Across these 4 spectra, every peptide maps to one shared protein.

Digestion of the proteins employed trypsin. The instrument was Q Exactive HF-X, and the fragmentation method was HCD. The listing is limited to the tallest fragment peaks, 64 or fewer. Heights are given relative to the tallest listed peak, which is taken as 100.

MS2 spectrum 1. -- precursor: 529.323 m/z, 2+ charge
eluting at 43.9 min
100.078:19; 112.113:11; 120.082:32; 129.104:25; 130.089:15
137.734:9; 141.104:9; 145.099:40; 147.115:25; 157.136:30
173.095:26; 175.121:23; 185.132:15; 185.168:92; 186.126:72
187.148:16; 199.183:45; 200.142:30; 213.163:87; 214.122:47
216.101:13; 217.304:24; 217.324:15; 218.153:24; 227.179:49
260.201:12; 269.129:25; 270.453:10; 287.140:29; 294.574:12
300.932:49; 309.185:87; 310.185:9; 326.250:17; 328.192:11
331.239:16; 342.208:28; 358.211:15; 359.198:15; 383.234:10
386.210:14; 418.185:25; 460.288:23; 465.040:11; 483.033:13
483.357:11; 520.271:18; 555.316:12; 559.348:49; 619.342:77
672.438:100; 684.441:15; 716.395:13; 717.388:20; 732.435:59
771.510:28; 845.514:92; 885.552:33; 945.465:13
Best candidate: ATNVIVEIAK
Assignment confidence: very strong, 99%
Assignments:
| m/z | ion |
|---|---|
| 129.104 | y1-H2O |
| 130.089 | y1-NH3 |
| 145.099 | a2 |
| 147.115 | y1 |
| 173.095 | b2 |
| 200.142 | y2-H2O |
| 218.153 | y2 |
| 269.129 | b3-H2O |
| 287.140 | b3 |
| 331.239 | y3 |
| 342.208 | internal IVE |
| 358.211 | a4 |
| 386.210 | b4 |
| 460.288 | y4 |
| 559.348 | y5 |
| 672.438 | y6 |
| 771.510 | y7 |
| 885.552 | y8 |

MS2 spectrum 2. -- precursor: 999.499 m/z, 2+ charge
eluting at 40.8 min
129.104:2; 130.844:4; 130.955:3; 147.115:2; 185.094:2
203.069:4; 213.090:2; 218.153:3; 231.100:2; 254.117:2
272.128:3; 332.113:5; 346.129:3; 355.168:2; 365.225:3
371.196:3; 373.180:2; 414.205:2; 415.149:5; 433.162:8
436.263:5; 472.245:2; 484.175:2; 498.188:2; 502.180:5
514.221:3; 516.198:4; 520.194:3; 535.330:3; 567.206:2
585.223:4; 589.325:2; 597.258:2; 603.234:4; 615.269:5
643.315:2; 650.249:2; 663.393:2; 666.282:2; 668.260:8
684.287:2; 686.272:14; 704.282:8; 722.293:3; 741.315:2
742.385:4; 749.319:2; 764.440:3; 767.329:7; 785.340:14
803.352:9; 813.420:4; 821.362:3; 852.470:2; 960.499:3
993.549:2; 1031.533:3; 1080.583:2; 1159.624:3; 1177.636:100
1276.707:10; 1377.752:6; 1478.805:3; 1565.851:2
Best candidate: SDETSTTVPSTQTQVAFAK
Assignment confidence: very strong, 99%
Assignments:
| m/z | ion |
|---|---|
| 129.104 | y1-H2O |
| 147.115 | y1 |
| 185.094 | internal PS |
| 203.069 | b2 |
| 213.090 | internal ET-H2O |
| 218.153 | y2 |
| 231.100 | internal ET |
| 332.113 | b3 |
| 346.129 | internal DET |
| 365.225 | y3 |
| 414.205 | internal PSTQ |
| 415.149 | b4-H2O |
| 433.162 | b4 |
| 436.263 | y4 |
| 502.180 | b5-H2O |
| 520.194 | b5 |
| 535.330 | y5 |
| 589.325 | y11²⁺ |
| 603.234 | b6-H2O |
| 643.315 | internal PSTQTQ |
| 663.393 | y6 |
| 704.282 | b7-H2O |
| 722.293 | b7 |
| 764.440 | y7 |
| 803.352 | b8-H2O |
| 821.362 | b8 |
| 993.549 | y9 |
| 1080.583 | y10 |
| 1159.624 | y11-H2O |
| 1177.636 | y11 |
| 1276.707 | y12 |
| 1377.752 | y13 |
| 1478.805 | y14 |
| 1565.851 | y15 |

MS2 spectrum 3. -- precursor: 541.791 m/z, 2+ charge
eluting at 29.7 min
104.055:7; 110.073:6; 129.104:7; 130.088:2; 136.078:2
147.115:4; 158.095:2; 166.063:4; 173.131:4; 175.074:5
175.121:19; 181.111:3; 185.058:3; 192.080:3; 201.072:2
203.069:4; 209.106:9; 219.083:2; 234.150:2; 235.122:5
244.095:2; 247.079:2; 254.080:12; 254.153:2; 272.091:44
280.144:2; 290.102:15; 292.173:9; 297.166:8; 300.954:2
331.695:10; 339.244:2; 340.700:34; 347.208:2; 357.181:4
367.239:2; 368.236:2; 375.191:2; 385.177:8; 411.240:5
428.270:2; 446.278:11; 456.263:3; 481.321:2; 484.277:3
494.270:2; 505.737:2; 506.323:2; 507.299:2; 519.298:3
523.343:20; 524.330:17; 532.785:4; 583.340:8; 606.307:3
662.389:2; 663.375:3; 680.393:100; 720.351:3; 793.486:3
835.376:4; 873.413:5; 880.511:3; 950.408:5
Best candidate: DSSIPHGTIR
Assignment confidence: very strong, 99%
Assignments:
| m/z | ion |
|---|---|
| 110.073 | immonium H |
| 158.095 | y1-NH3 |
| 175.074 | a2 |
| 175.121 | y1 |
| 185.058 | b2-H2O |
| 203.069 | b2 |
| 235.122 | internal PH |
| 272.091 | b3-H2O |
| 290.102 | b3 |
| 292.173 | y5²⁺ |
| 331.695 | y6-H2O²⁺ |
| 340.700 | y6²⁺ |
| 385.177 | b4-H2O |
| 428.270 | y4-H2O |
| 446.278 | y4 |
| 484.277 | y9²⁺ |
| 532.785 | precursor-H2O²⁺ |
| 583.340 | y5 |
| 662.389 | y6-H2O |
| 680.393 | y6 |
| 793.486 | y7 |
| 880.511 | y8 |

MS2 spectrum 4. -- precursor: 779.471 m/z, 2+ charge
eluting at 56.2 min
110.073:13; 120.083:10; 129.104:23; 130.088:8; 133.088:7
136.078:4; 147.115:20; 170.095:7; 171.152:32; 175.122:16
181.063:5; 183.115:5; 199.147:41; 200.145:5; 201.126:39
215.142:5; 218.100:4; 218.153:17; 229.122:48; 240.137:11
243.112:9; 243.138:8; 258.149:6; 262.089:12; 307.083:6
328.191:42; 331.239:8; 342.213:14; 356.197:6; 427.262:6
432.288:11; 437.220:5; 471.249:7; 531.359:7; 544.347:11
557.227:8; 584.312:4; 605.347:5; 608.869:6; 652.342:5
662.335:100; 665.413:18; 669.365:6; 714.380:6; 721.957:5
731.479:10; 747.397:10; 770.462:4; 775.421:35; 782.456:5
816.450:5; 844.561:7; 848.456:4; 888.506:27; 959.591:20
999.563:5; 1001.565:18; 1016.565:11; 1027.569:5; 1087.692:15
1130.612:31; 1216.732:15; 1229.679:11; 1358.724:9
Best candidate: DIIEKDLSIVTLAK
Assignment confidence: very strong, 99%
Assignments:
| m/z | ion |
|---|---|
| 129.104 | y1-H2O |
| 130.088 | y1-NH3 |
| 147.115 | y1 |
| 201.126 | a2 |
| 218.153 | y2 |
| 229.122 | b2 |
| 331.239 | y3 |
| 432.288 | y4 |
| 471.249 | b4 |
| 531.359 | y5 |
| 544.347 | y10²⁺ |
| 605.347 | b11-H2O²⁺ |
| 608.869 | y11²⁺ |
| 665.413 | y12²⁺ |
| 714.380 | b6 |
| 721.957 | y13²⁺ |
| 731.479 | y7 |
| 770.462 | precursor-H2O²⁺ |
| 844.561 | y8 |
| 959.591 | y9 |
| 1087.692 | y10 |
| 1216.732 | y11 |
Probably co-isolated: VVEVNQLLPQFDR (2+, m/z 778.93): y1 175.122, b2 199.147, b3 328.191, b4 427.262, y3 437.220, y5 662.335, b6 669.365, y6 775.421, b7 782.456, y7 888.506, y8 1016.565, y9 1130.612, y10 1229.679, y11 1358.724

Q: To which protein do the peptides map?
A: Peptidase T (pepT, A0A2R8A0R2, Carnobacterium divergens).

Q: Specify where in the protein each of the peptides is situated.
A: SDETSTTVPSTQTQVAFAK (19-37), DSSIPHGTIR (160-169), DIIEKDLSIVTLAK (326-339), ATNVIVEIAK (395-404).

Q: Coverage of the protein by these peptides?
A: In residues: 53 of 408, or 13%.